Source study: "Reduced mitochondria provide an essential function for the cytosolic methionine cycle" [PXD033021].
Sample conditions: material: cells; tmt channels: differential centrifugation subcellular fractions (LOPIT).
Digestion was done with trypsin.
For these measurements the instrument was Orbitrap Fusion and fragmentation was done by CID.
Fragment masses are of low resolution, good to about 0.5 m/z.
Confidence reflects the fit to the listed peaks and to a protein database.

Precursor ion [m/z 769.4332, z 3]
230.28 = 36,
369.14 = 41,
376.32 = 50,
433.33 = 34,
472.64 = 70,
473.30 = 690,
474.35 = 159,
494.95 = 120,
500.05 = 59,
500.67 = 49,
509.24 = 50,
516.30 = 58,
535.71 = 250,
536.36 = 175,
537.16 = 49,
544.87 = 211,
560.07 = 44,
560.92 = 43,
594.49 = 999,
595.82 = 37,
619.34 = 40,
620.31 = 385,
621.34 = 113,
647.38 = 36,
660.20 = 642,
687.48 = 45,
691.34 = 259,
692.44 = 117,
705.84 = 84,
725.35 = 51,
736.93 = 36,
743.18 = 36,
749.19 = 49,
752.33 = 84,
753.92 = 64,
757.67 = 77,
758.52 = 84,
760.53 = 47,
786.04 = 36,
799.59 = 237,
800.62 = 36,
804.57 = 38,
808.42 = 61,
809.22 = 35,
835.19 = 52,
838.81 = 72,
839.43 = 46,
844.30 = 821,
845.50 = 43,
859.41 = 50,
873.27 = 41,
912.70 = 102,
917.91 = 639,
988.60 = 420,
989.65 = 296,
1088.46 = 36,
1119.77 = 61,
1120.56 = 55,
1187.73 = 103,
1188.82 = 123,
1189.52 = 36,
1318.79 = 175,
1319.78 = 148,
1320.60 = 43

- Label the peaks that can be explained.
  - y1 +K[TMT6plex], 376.32
- y2 +P, 473.30
- y3 +F, 620.31
- y4 +A, 691.34
- y5 +L, 804.57
- y7 +PS, 988.60
- y7(2+), 494.95
- y8 +M, 1119.77
- b7, 859.41
- b9(2+) +GT, 509.24
- b10 +A, 1088.46
- b10(2+), 544.87
- b11 +V, 1187.73
- b11(2+), 594.49
- b12 +M, 1318.79
- b12(2+), 660.20
- b14(2+) +PS, 752.33
- b15(2+) +L, 808.42
- b16(2+) +A, 844.30
- b17(2+) +F, 917.91
- b10-18(2+), 535.71
- b15-18(2+), 799.59
- y2 M+1, 474.35
- y3 M+1, 621.34
- y4 M+1, 692.44
- b12 M+1, 1319.78

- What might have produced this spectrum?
  [TMT6plex]-VDATATAGTAVMPSLAFPK[TMT6plex] - almost certain, 99%

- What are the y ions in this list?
  y1, y2, y3, y4, y5, y7 and y8.

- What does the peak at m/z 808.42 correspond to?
  Identity of m/z 808.42: b15(2+) - the first 15 residues (VDATATAGTAVMPSL), charge 2+.

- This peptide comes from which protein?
  Hydrocephalus-inducing protein (PAPYR_1595, A0ABQ8UX09), residues 569 to 587.